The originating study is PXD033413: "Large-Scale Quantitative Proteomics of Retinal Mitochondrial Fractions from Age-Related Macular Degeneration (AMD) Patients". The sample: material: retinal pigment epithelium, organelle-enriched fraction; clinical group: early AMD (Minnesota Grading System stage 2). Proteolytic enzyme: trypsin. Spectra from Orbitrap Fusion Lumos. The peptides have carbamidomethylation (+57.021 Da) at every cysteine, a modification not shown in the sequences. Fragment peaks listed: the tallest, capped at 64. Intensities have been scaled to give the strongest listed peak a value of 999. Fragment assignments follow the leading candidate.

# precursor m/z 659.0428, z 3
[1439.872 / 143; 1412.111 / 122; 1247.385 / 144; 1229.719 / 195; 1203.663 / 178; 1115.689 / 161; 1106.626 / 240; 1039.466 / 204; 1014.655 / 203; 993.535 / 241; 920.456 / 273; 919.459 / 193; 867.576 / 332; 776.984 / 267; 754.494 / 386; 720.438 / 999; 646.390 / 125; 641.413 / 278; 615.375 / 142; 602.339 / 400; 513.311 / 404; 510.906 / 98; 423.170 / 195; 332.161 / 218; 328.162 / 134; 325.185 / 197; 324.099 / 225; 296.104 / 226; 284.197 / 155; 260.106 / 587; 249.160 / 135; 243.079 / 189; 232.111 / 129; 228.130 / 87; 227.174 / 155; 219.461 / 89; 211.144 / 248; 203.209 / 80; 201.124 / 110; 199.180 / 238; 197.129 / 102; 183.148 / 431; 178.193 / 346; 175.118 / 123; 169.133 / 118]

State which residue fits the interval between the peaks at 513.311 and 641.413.
Peak-to-peak difference 128.102; matches lysine (K), residue mass 128.095.

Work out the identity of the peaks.
y1 175.118; y4 513.311; y5 641.413; y6 754.494; y7 867.576; y8 1014.655; y9 1115.689; y10 1229.719; y10^2+ 615.375; y12 1439.872; y12^2+ 720.438; y13^2+ 776.984; b2 260.106; b3 423.170; a2 232.111; int LP-CO 183.148; int LL-CO 199.180; int LP 211.144; int LL 227.174; int CY-CO 296.104; int CY 324.099; int PLN 325.185

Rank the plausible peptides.
VCYLPLNTFLLKPIQR (99%)

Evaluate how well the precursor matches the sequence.
Error -3.0 ppm vs. calculated m/z 659.0448.

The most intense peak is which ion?
m/z 720.438 is due to y12^2+, that is, the last 12 residues (PLNTFLLKPIQR), charge 2+.

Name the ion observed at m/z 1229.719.
m/z 1229.719 is due to y10, that is, the last 10 residues (NTFLLKPIQR), charge 1+.

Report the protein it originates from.
FERM, ARHGEF and pleckstrin domain-containing protein 2 (FARP2, O94887), residues 669 to 684.